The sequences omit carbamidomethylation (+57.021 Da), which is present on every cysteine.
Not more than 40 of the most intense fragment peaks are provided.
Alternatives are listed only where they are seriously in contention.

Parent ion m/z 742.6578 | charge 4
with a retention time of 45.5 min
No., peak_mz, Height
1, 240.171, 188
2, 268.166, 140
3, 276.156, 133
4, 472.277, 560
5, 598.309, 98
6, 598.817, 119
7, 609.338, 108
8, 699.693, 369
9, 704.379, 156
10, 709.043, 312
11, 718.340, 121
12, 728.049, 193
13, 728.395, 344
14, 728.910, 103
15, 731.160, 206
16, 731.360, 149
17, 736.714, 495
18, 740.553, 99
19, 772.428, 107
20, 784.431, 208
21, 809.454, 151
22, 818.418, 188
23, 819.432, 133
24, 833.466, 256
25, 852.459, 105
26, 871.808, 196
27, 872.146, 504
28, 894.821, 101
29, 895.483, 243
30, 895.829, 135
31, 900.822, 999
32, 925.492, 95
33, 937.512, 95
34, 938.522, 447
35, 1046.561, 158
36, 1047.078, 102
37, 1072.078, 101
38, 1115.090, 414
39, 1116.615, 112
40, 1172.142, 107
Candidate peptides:
#1 GPISDALAHHLRERHQVIQTVHPVEK - good, 90%
Chemical formula: C130H211N43O37
Monoisotopic mass: 2966.5951 Da
Precursor mass error: +2.4 ppm
From protein: Activity-dependent neuroprotector homeobox protein (ADNP, Q9H2P0)
Position in protein: 633-658
Measured neutral mass: 2966.602 Da
Annotated peaks:
a3: 240.171
b3: 268.166
y2: 276.156
y4: 472.277
y5: 609.338
y7: 809.454
y21+++: 833.466
y22+++: 871.808
y22+++ 13C: 872.146
y23+++: 900.822
y8: 937.512
y24+++: 938.522

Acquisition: Organism(s): Homo sapiens. Experimental condition: strain: U2OS; treatment: untreated; time: 0 h; extract: His10-SUMO-2 conjugate purification (denaturing). The protease used was trypsin. Fragmentation type: HCD.